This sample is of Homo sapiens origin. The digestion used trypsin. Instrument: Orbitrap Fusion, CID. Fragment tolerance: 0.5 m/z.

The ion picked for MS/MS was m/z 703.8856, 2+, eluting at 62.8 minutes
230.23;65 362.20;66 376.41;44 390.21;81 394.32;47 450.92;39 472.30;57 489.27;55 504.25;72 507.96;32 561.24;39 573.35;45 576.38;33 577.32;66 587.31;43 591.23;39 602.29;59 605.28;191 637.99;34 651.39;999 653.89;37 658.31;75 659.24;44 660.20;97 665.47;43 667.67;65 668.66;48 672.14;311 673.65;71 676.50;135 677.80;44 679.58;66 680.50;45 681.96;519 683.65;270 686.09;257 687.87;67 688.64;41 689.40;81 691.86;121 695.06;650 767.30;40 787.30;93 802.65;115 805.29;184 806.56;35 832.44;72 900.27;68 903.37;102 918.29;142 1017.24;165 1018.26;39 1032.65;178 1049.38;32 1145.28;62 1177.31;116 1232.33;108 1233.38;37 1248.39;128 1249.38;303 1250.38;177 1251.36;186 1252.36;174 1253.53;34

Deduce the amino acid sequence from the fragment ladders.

The precursor, m/z 703.8856 with charge state 2+, has neutral mass 1405.757 Da.

y series from the C-terminal end, starting value H2O + H+ (19.018):
y? 489.27: +470.25 = a gap consistent with K(+229.16) + L/I
y? 602.29: +113.02 = L/I
y? 802.65: +200.36 = a gap consistent with A + E, or L/I + S, or T + V
y? 903.37: +100.72 = T
y? 1017.24: +113.87 = N
Taking the last y ion from MH+ leaves 389.52 = C(+57.02) with the terminal +229.16

b series, N-terminal end first, starting from the mass of a proton (1.007):
b1 390.21: +389.20 = C(+57.02) with the terminal +229.16
b2 504.25: +114.04 = N
b3 605.28: +101.03 = T
b5 805.29: +200.01 = a gap consistent with A + E, or L/I + S, or T + V
b6 918.29: +113.00 = L/I
b7 1032.65: +114.36 = N
b9 1232.33: +199.68 = a gap consistent with A + E, or L/I + S, or T + V
(MH+ - H2O) less the final b ion: 156.42 = R

That gives [TMT6plex]-C[Carbamidomethyl]NT[200.01 Da]LN[199.68 Da]R; these steps do not settle the rest. L is written for L/I.

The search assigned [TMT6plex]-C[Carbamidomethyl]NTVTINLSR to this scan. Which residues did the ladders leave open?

200.01: VT, 200.116 by calculation
199.68: LS, 200.116 by calculation
Whole peptide: calculated 1405.755 Da, measured 1405.757.

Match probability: 99%
Annotation:
- 362.20: a1
- 390.21: b1
- 472.30: y4-NH3
- 489.27: y4
- 504.25: b2
- 577.32: a3
- 587.31: b3-H2O
- 602.29: y5
- 605.28: b3
- 686.09: b4-H2O or y6-NH3
- 695.06: precursor-H2O²⁺
- 787.30: b5-H2O
- 802.65: y7
- 805.29: b5
- 900.27: b6-H2O
- 903.37: y8
- 918.29: b6
- 1017.24: y9
- 1018.26: y9 isotope
- 1032.65: b7
- 1232.33: b9
- 1233.38: b9 isotope